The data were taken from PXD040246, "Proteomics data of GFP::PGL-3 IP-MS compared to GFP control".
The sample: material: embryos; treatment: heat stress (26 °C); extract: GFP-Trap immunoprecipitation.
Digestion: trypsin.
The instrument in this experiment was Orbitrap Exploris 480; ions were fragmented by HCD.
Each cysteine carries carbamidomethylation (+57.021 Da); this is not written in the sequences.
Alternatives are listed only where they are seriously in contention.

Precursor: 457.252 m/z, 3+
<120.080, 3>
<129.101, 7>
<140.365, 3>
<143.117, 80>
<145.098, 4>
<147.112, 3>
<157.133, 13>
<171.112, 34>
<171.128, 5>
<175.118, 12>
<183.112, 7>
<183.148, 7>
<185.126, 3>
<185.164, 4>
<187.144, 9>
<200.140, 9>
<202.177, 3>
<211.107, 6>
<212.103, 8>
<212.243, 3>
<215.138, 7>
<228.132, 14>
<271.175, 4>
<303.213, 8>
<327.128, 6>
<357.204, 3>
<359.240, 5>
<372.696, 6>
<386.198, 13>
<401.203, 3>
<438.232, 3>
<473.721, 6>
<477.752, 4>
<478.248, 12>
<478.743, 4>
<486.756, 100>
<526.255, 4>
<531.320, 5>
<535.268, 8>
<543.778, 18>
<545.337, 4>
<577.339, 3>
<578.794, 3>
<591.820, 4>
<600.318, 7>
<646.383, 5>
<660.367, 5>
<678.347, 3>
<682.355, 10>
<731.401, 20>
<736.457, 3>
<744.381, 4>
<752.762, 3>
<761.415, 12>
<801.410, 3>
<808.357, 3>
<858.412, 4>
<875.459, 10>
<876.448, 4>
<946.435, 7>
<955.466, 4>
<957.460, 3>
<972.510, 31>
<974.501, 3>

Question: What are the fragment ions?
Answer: 143.117 (a2), 171.112 (b2), 175.118 (y1), 187.144 (TL-CO internal), 200.140 (LN-CO internal), 212.103 (NP internal), 215.138 (TL internal), 228.132 (LN internal), 303.213 (y2), 327.128 (PND internal), 372.696 (y6-NH3^2), 438.232 (y7^2), 477.752 (y8-H2O^2), 478.248 (y8-NH3^2), 486.756 (y8^2), 535.268 (y9-NH3^2), 543.778 (y9^2), 545.337 (y4), 600.318 (y10^2), 646.383 (y5), 744.381 (y6-NH3), 761.415 (y6), 875.459 (y7), 955.466 (y8-NH3), 972.510 (y8)

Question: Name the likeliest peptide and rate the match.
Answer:
#1 AVLNPNDTLEKR (99%)

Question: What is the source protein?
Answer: Ubiquitin carboxyl-terminal hydrolase 47 (CELE_T05H10.1, Q22240), residues 1142 to 1153.

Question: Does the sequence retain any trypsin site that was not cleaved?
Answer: After K11; 1 in total.